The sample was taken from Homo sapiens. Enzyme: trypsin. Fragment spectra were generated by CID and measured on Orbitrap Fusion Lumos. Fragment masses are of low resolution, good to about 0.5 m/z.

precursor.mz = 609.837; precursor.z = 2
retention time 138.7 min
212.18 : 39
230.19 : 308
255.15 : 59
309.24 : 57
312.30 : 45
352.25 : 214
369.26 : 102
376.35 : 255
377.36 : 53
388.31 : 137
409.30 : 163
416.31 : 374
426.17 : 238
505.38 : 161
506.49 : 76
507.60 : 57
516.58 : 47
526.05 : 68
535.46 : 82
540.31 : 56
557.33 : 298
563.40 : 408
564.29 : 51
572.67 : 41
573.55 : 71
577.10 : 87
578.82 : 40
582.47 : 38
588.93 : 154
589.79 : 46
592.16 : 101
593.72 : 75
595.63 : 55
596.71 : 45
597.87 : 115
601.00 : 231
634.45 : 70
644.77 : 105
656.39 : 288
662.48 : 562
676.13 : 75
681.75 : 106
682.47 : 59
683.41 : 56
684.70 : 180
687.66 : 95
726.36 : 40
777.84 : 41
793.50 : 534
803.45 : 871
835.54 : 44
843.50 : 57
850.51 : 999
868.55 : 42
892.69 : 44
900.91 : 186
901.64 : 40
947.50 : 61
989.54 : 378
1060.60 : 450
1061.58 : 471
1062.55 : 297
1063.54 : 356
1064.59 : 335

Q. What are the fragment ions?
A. 369.26 y3, 426.17 y4, 557.33 y5, 656.39 y6, 803.45 y7, 416.31 b1, 563.40 b2, 662.48 b3, 793.50 b4, 850.51 b5, 947.50 b6, 255.15 y2-NH3, 352.25 y3-NH3, 409.30 y4-NH3, 540.31 y5-NH3, 388.31 a1, 535.46 a2, 634.45 a3, 601.00 precursor-H2O++, 564.29 b2 isotope

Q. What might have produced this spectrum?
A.
1) (tmt)-WFVMGPPR [confident]